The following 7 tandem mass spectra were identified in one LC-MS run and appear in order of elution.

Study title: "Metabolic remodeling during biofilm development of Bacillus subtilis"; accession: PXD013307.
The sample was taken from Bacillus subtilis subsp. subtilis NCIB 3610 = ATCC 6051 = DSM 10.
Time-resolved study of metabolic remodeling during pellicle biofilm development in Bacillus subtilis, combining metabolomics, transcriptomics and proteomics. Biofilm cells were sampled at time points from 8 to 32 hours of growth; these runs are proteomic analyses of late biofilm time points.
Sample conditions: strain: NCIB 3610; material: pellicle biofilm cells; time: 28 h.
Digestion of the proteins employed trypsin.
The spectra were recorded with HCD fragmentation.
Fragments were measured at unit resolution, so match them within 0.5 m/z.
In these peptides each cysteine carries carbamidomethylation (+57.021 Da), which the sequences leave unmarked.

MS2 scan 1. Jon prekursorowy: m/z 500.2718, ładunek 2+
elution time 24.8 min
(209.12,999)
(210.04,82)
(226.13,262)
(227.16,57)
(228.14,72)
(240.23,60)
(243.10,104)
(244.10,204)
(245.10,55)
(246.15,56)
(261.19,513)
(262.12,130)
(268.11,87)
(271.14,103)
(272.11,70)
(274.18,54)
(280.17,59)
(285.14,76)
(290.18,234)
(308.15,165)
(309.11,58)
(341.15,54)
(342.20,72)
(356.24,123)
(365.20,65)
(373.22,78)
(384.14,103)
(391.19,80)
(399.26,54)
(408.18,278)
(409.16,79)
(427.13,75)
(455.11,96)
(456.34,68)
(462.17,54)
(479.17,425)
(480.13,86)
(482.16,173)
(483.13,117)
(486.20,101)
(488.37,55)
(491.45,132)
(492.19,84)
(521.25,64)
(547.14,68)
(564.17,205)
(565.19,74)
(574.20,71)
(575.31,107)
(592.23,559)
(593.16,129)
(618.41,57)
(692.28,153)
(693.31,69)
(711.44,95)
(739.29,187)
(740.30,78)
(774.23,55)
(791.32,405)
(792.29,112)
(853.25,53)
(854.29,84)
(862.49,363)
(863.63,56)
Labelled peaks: 209.12 is b2, 243.10 is y2-H2O, 244.10 is y2-NH3, 261.19 is y2, 280.17 is a3, 290.18 is b3-H2O, 308.15 is b3, 365.20 is b4, 391.19 is y3-NH3, 408.18 is y3, 409.16 is y3 13C, 462.17 is b5-NH3, 479.17 is b5, 480.13 is b5 13C, 491.45 is p-H2O^2, 521.25 is y4, 574.20 is b6-H2O, 575.31 is b6-NH3, 592.23 is b6, 593.16 is b6 13C, 692.28 is y6, 693.31 is y6 13C, 739.29 is b7, 740.30 is b7 13C, 791.32 is y7, 792.29 is y7 13C, 853.25 is b8, 862.49 is y8, 863.63 is y8 13C
Ranking:
1. HAVGNIFNK: almost certain

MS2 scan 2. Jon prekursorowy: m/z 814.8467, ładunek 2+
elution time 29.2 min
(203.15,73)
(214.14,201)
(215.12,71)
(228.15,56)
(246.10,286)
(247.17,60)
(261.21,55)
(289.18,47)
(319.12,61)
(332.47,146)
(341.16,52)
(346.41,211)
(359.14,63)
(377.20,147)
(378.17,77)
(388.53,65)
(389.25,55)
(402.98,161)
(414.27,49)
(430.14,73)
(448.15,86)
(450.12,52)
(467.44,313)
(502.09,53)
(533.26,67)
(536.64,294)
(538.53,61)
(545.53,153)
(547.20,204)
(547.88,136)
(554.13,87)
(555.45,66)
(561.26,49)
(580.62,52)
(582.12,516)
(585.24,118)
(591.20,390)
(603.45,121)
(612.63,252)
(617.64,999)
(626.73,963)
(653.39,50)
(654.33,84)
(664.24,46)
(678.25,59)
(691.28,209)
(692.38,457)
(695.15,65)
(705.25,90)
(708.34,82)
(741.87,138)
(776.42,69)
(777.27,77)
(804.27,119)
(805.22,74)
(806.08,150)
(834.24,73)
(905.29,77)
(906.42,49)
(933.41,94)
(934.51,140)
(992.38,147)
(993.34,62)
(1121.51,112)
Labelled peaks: 289.18 is y2, 359.14 is b4-H2O, 377.20 is b4, 547.20 is y4, 561.26 is y10^2, 626.73 is y11^2, 705.25 is y6, 777.27 is b8-H2O, 806.08 is p-H2O^2, 834.24 is y7, 905.29 is y8, 992.38 is y9, 1121.51 is y10
Ranking:
1. TAFGMESAESAEENR: almost certain

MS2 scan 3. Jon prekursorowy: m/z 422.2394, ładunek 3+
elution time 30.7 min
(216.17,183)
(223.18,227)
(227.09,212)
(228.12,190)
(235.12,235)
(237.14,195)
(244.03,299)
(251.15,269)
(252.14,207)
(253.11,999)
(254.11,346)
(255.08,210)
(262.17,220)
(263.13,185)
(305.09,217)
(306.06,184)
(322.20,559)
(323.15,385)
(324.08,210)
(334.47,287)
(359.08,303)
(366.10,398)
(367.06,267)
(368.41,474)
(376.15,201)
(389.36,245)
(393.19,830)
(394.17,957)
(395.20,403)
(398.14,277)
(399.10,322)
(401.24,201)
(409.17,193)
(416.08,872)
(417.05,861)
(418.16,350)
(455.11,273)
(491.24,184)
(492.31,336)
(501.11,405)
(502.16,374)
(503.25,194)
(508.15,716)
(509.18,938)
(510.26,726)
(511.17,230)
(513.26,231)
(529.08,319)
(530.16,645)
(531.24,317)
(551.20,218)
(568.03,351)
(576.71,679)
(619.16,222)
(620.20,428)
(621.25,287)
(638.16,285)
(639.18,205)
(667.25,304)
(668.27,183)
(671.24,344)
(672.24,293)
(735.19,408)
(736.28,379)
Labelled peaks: 334.47 is y5^2, 368.41 is b6^2, 398.14 is y6^2, 401.24 is y3, 455.11 is y7^2, 513.26 is y4-NH3, 530.16 is y4, 576.71 is y9^2, 667.25 is y5
Ranking:
1. INELQHEILR: almost certain

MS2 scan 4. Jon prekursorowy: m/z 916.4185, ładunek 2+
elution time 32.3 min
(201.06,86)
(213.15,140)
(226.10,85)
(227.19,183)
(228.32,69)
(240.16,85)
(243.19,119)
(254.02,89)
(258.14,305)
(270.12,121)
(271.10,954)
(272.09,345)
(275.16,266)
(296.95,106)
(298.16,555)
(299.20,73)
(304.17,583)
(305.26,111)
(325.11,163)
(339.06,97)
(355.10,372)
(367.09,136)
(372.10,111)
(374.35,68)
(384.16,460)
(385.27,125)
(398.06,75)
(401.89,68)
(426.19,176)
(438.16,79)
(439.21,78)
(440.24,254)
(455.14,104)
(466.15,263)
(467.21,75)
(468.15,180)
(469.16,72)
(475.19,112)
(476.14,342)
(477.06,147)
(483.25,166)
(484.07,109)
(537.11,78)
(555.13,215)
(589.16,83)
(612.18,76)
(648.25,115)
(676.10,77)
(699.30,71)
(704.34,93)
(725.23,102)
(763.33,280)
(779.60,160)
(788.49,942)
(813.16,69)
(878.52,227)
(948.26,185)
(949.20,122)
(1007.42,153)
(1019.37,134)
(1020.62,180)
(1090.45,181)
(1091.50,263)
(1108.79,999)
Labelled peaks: 243.19 is a3, 254.02 is b3-NH3, 271.10 is b3, 304.17 is y2, 367.09 is b4-NH3, 384.16 is b4, 385.27 is b4 13C, 476.14 is y4, 477.06 is y4 13C, 483.25 is b5, 648.25 is y6, 725.23 is b7-NH3 or y14^2, 948.26 is y9, 949.20 is y9 13C, 1019.37 is y10, 1090.45 is y11
Ranking:
1. NGVLVVCAAGNEGDGDER: almost certain

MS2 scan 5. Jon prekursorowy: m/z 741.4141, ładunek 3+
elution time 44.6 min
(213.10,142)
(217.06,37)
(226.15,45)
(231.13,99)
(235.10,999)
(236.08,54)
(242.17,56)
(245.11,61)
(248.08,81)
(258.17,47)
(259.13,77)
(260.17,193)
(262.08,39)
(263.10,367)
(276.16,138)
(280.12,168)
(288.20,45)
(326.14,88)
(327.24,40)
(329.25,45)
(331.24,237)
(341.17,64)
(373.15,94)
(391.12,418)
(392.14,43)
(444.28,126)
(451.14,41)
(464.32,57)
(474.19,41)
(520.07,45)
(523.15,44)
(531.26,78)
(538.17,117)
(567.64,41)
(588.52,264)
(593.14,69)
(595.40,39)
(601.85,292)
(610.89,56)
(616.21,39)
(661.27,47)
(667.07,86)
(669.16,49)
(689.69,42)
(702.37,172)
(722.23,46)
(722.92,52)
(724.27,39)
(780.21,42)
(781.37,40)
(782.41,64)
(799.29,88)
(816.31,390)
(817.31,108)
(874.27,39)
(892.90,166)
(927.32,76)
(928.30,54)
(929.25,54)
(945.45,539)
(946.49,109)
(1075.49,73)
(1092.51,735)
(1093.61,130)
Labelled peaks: 213.10 is b2, 288.20 is y2, 326.14 is b3, 331.24 is y5^2, 531.26 is y4-NH3, 601.85 is b11-H2O^2, 610.89 is b11^2, 661.27 is y5, 892.90 is y15^2
Ranking:
1. VLLIPKDPNDDKNVIMEIR: highly likely

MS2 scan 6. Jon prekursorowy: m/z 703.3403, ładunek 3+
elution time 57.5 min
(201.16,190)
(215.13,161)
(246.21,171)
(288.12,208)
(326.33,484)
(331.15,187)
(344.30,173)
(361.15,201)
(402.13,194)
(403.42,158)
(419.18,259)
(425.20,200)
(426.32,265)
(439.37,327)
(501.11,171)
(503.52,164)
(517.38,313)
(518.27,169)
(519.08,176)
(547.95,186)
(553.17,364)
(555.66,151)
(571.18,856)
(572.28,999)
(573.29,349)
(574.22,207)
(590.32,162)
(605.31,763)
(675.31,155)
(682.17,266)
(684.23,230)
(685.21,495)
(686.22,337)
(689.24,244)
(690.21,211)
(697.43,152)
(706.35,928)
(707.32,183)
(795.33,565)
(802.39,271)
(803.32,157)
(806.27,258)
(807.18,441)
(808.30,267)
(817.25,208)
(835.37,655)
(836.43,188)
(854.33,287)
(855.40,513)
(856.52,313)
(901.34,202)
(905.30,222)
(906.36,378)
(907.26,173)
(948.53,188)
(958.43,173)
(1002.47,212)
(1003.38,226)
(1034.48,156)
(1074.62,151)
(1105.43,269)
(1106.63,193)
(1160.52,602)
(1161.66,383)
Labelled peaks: 288.12 is y2, 419.18 is y3, 605.31 is y5, 682.17 is b6, 697.43 is p-H2O^3, 706.35 is y6, 707.32 is y6 13C, 795.33 is b7, 835.37 is y7, 836.43 is y7 13C, 948.53 is y8, 958.43 is b8, 1160.52 is b10, 1161.66 is b10 13C
Ranking:
1. KGFFSDLYSDLETGEMIR: almost certain

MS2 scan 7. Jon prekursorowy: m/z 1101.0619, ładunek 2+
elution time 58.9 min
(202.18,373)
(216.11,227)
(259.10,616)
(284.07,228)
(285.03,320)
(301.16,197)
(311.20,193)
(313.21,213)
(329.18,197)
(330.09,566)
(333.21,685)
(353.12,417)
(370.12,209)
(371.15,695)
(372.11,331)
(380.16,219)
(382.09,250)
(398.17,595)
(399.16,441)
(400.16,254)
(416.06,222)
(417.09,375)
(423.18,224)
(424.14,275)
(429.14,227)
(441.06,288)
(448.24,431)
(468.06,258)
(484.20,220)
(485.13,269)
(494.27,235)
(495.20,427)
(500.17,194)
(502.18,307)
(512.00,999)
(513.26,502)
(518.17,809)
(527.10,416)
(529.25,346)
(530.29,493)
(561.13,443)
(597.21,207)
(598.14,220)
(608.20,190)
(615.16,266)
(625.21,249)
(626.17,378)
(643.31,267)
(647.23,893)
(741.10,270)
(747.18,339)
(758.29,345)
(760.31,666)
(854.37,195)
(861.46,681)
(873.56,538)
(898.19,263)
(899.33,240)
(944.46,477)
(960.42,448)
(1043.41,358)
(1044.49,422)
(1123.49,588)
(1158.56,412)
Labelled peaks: 216.11 is y2-H2O, 259.10 is b3, 313.21 is b4-NH3, 330.09 is b4, 371.15 is y3, 417.09 is b5, 500.17 is y4-H2O, 502.18 is a6, 518.17 is y4, 530.29 is b6, 625.21 is b7-H2O, 643.31 is b7, 647.23 is y5, 758.29 is b8, 760.31 is y6, 854.37 is b9-NH3, 873.56 is y7, 944.46 is y8, 1043.41 is b11, 1044.49 is y20^2, 1158.56 is y10
Ranking:
1. NSGASLIDLGDDVALLEFHSK: almost certain